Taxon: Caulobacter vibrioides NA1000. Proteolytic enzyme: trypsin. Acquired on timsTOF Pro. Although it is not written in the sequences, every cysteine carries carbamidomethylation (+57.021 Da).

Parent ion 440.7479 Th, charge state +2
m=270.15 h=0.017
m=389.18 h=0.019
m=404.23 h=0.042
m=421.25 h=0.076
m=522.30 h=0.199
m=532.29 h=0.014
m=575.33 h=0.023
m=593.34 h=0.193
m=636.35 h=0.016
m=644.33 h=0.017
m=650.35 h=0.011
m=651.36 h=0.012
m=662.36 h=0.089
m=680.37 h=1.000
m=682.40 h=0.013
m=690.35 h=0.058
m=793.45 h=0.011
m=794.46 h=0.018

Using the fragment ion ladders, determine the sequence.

The 2+ precursor ion, m/z 440.7479, has neutral mass 879.481 Da.

The y-ion series, read from the C-terminus, with a start of 19.018 (water plus a proton):
y(n) 421.25: +402.23 = a gap of unknown composition
y(n) 522.30: +101.05 = T
y(n) 593.34: +71.04 = A
y(n) 680.37: +87.03 = S
y(n) 793.45: +113.08 = L/I
Remaining mass between the last y ion and MH+: 87.04 = S

From these steps alone: SLSAT[402.23 Da]. Leu and Ile weigh the same, so both are written L.

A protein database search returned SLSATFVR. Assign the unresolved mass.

The gap of 402.23 is FVR, calculated 402.238.
The peptide's calculated mass is 879.481 Da.

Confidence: 99%
Marked peaks:
y6: 680.37
y4: 522.30
y5: 593.34
y6-H2O: 662.36
y3: 421.25
y5-H2O: 575.33
y7: 793.45